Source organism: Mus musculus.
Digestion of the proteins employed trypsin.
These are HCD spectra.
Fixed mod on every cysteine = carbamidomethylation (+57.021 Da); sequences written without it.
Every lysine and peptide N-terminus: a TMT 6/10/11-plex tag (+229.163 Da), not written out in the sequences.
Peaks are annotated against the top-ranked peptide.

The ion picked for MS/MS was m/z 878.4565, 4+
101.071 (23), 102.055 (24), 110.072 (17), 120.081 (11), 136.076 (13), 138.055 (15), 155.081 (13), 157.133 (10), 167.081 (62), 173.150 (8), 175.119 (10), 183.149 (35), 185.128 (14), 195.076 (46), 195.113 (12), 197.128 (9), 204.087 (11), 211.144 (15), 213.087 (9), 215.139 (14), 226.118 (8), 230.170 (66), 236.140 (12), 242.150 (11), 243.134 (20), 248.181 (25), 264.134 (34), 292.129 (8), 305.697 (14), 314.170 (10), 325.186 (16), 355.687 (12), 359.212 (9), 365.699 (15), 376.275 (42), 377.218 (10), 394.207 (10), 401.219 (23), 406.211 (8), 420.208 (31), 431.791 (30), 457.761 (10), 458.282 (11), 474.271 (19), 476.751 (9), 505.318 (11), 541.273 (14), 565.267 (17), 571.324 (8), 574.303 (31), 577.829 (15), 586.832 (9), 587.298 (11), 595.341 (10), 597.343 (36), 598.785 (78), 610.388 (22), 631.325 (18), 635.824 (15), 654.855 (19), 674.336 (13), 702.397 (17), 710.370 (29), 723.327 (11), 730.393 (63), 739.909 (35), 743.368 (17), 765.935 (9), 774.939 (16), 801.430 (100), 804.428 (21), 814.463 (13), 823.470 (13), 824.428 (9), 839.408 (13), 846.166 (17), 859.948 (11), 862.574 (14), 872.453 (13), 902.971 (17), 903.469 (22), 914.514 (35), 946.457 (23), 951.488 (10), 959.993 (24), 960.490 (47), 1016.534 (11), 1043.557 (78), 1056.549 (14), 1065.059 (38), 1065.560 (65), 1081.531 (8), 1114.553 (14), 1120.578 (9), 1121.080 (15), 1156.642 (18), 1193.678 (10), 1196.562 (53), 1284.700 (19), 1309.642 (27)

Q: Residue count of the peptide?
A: Number of residues: 25.

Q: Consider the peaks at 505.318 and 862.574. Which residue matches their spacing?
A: Between the peaks lies a gap of 357.256, matching lysine (K) with a TMT 6/10/11-plex tag, for which the residue mass is 357.258.

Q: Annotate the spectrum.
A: 376.275 = y1 | 505.318 = y2 | 862.574 = y3 | 431.791 = y3++ | 1193.678 = y6 | 597.343 = y6++ | 654.855 = y7++ | 739.909 = y9++ | 804.428 = y10++ | 574.303 = b3 | 631.325 = b4 | 730.393 = b5 | 801.430 = b6 | 914.514 = b7 | 1043.557 = b8 | 1156.642 = b9 | 1284.700 = b10 | 702.397 = y8-H2O++ | 859.948 = y11-NH3++ | 902.971 = y12-H3PO4++ | 959.993 = y13-H3PO4++ | 1016.534 = y14-H3PO4++ | 1065.059 = y15-H3PO4++ | 314.170 = int. ALE | 325.186 = int. PLN | 101.071 = immonium Q | 102.055 = immonium E | 230.170 = intact tag | 903.469 = y12-H3PO4++ iso1 | 960.490 = y13-H3PO4++ iso1 | 1065.560 = y15-H3PO4++ iso1

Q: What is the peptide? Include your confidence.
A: {"TQDGVALEIQPLNS(+79.97)QEGLDSEDKEK": "confident, 99%"}

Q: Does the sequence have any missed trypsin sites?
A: 1 in total, after K23.